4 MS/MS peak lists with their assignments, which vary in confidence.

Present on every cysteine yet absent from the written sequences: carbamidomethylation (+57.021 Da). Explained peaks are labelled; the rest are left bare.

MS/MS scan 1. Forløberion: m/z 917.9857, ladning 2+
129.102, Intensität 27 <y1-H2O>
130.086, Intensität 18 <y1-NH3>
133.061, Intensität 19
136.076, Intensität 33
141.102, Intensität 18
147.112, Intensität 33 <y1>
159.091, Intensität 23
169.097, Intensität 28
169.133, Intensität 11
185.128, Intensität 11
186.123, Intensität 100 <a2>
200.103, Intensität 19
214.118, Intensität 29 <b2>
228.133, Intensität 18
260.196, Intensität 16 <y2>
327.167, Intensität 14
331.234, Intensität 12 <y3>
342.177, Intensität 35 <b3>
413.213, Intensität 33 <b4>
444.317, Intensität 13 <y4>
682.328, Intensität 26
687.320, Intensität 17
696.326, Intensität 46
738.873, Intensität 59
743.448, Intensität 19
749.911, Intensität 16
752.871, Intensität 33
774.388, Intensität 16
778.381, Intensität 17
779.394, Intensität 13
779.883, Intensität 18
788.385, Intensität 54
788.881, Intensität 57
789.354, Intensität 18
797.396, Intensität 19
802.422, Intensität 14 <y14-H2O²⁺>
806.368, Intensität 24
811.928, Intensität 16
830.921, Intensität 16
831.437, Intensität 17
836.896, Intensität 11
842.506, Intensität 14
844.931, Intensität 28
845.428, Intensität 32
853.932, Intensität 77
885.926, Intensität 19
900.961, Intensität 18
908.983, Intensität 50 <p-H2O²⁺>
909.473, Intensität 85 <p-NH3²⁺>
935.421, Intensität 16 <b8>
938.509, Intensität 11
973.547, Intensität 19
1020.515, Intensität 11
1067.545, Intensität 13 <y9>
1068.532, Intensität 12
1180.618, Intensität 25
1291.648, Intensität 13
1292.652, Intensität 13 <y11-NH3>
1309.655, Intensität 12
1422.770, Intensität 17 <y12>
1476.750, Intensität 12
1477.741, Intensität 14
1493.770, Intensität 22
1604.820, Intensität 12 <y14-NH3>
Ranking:
  NVQALEIELQSQLALK with a potassium ion in place of a proton (+37.956 Da) (unlocalised) [probable]

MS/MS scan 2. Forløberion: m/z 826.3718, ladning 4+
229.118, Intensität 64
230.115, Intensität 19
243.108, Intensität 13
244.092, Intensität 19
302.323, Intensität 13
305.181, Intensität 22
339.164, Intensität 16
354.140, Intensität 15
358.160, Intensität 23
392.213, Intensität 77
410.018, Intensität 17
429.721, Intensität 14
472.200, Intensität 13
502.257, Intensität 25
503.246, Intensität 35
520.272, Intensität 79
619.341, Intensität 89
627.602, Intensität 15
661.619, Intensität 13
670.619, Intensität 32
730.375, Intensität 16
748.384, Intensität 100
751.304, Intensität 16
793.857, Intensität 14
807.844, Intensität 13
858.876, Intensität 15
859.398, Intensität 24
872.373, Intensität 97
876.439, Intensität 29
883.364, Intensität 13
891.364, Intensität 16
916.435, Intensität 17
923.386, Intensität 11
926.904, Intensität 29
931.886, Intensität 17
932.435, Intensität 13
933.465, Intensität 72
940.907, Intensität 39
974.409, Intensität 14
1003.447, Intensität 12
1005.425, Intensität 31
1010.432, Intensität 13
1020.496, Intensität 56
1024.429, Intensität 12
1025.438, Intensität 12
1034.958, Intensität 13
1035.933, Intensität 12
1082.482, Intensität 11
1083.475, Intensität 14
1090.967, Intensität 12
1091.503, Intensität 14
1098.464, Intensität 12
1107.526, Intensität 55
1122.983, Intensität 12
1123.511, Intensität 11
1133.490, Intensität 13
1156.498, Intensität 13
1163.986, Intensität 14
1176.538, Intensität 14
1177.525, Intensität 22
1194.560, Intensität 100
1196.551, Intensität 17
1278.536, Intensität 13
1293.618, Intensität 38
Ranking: none found

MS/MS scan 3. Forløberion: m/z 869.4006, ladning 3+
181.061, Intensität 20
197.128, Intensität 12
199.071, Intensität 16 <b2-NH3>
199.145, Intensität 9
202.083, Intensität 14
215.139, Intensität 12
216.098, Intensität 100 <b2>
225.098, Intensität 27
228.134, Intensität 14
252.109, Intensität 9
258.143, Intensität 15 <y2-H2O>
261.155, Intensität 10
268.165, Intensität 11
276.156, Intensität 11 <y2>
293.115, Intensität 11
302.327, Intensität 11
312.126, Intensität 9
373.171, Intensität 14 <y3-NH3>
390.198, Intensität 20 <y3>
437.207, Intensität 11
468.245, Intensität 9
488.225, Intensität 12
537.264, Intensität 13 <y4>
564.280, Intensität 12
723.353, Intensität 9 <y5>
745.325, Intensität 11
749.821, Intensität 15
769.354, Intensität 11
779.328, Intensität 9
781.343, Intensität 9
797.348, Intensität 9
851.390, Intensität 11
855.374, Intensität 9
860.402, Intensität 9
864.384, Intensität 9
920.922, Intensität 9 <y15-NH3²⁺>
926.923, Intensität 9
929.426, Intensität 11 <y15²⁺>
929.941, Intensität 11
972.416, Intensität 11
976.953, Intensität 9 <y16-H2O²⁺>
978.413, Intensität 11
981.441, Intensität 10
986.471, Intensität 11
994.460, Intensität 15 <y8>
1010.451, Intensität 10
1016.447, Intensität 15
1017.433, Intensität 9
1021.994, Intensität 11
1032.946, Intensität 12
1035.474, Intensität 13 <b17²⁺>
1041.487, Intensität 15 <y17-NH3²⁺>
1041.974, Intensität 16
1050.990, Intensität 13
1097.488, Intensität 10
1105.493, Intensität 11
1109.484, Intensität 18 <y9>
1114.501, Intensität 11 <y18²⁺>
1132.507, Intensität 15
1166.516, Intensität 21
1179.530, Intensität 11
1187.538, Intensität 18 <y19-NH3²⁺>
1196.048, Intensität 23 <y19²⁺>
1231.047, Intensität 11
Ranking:
  SQYEQLAEQNRKDAEAWFNEK, carrying a sodium ion in place of a proton (+21.982 Da) at an undetermined site [possible]

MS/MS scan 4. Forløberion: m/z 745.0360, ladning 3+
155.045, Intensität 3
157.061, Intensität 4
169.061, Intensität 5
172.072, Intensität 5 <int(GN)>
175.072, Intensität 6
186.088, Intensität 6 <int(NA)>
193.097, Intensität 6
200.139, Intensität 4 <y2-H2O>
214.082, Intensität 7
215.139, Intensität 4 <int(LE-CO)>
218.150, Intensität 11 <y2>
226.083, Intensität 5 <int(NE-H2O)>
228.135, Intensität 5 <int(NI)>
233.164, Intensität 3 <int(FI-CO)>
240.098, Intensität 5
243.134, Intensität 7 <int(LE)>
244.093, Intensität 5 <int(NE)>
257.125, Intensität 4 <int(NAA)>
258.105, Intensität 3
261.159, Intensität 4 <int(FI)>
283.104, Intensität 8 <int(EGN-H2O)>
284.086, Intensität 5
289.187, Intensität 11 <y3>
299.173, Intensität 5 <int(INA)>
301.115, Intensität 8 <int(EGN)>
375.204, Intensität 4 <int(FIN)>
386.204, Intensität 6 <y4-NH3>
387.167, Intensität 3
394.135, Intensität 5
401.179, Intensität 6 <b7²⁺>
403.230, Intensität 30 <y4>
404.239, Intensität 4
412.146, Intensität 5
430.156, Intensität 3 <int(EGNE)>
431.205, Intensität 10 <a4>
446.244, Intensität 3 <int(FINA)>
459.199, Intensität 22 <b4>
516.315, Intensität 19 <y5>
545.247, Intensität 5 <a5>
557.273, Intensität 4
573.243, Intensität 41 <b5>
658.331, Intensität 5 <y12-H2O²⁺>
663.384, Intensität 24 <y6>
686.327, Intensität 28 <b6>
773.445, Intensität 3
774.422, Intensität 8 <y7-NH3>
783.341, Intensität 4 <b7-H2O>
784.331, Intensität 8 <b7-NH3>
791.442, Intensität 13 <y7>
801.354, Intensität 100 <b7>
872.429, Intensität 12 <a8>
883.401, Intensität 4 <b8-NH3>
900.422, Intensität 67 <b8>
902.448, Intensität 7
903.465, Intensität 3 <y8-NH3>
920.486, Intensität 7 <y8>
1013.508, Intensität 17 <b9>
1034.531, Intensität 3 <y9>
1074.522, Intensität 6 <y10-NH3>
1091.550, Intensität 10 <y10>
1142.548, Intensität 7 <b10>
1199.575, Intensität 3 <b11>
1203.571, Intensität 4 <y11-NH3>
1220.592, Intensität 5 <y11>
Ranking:
  LGEHNIDVLEGNEQFINAAK with a sodium ion in place of a proton (+21.982 Da); the site is not settled [probable]

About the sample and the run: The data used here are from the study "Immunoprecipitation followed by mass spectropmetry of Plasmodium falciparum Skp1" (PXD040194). The biological source of the sample is Plasmodium falciparum 3D7. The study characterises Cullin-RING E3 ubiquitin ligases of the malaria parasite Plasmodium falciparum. The peptides result from digestion with trypsin. The mass spectrometer used was Q Exactive HF, with HCD as the fragmentation method.